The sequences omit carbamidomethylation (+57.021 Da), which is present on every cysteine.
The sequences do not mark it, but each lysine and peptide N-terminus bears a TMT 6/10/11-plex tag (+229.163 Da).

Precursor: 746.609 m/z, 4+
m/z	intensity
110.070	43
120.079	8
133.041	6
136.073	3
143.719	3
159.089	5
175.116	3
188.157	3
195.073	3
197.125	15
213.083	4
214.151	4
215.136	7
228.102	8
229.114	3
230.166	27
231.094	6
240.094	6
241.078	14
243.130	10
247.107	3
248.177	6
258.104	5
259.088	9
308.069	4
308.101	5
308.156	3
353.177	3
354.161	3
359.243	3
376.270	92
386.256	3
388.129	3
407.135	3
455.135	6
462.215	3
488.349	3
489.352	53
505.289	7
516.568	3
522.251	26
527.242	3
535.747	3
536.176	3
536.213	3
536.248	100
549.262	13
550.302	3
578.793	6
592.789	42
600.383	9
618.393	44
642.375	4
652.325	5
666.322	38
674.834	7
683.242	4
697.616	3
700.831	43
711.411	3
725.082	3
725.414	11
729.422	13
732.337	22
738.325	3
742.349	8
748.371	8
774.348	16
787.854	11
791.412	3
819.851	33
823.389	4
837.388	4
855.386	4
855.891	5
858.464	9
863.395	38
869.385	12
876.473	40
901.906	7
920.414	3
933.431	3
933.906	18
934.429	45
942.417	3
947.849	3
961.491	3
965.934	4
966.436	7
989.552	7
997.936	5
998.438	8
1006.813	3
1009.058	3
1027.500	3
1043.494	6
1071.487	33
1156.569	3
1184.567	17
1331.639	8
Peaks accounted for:
| m/z | ion |
|---|---|
| 110.070 | Imm-H |
| 120.079 | Imm-F |
| 133.041 | Imm-C(cam) |
| 215.136 | internal IE-CO |
| 229.114 | internal VE |
| 230.166 | cleaved tag |
| 231.094 | internal EE-CO |
| 240.094 | internal EQ-H2O |
| 241.078 | internal EE-H2O |
| 243.130 | internal IE |
| 247.107 | internal M[Oxidation]V |
| 258.104 | internal EQ |
| 259.088 | internal EE |
| 308.069 | internal CM[Oxidation] |
| 308.101 | internal FC |
| 359.243 | y1-NH3 |
| 376.270 | y1 |
| 388.129 | internal EEE |
| 407.135 | internal CM[Oxidation]V |
| 455.135 | internal FCM[Oxidation] |
| 489.352 | y2 |
| 505.289 | b2 |
| 527.242 | b7-H2O²⁺ |
| 536.176 | internal CM[Oxidation]VE |
| 536.248 | b7²⁺ |
| 550.302 | y7-H2O²⁺ |
| 592.789 | b8²⁺ |
| 600.383 | y3-H2O |
| 618.393 | y3 |
| 666.322 | b9²⁺ |
| 729.422 | y4-H2O |
| 742.349 | parent-NH3⁴⁺ |
| 748.371 | b4 |
| 819.851 | b11²⁺ |
| 858.464 | y5-H2O |
| 863.395 | b5 |
| 869.385 | b12²⁺ |
| 876.473 | y5 |
| 933.906 | b13²⁺ |
| 934.429 | b6 |
| 989.552 | y6 |
| 997.936 | b14²⁺ |
| 998.438 | b14²⁺ 13C |
| 1043.494 | a7 |
| 1071.487 | b7 |
| 1156.569 | a8 |
| 1184.567 | b8 |
| 1331.639 | b9 |
Proposed sequence: FQQDDAHIFCM[Oxidation]VEQIEEEIK - secure, 99%
Modifications: oxidation on M11; Elemental formula: C125[13C]8H205N29[15N]2O42S2; Calculated monoisotopic mass: 2982.4509 Da; Intensity explained: 73%; Backbone bonds with an ion: 15 of 19; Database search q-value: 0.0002; From protein: Threonine--tRNA ligase 2, cytoplasmic (Tars3, Q8BLY2); Location: 525-544; Protein's organism: Mus musculus; Neutral mass: 2982.407 Da; Residues whose order the peaks leave open: F1-Q2, Q3-D4, C10-M11

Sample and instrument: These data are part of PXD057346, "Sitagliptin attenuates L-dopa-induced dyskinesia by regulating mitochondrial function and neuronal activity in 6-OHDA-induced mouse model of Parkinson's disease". The specimen is from Mus musculus. Sample details: run type: fraction series; material: striatum; mixed conditions: vehicle + L-dopa and sitagliptin + L-dopa; fraction: fraction 07. The protease here was trypsin. Run on Orbitrap Exploris 240, fragmented with HCD.